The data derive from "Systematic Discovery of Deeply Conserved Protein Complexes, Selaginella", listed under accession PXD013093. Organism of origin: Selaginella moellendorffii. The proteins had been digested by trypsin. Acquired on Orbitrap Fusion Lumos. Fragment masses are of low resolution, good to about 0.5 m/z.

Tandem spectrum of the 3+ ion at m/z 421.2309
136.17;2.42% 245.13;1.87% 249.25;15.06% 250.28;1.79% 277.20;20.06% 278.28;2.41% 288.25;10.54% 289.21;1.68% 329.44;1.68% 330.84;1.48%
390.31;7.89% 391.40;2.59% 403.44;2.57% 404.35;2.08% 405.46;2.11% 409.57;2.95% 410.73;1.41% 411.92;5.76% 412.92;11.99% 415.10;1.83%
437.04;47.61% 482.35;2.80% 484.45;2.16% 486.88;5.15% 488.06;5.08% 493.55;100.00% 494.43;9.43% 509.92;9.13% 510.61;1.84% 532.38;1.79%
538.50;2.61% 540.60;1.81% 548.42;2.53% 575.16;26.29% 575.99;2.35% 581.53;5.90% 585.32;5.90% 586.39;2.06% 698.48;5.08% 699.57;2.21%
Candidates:
1. LYIPDKEDLR [high, 99%]
Modified residues: none
Molecular formula: C57H92N14O18
Monoisotopic mass: 1260.6714 Da
Matched intensity: 68%
Backbone bonds with an ion: 4 of 9
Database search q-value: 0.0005
Observed mass: 1260.671 Da
Fragment assignments:
493.55 → y8²⁺
437.04 → y7²⁺
575.16 → y9²⁺
277.20 → b2
249.25 → a2
288.25 → y2
390.31 → b3
391.40 → b3 13C
136.17 → imm Y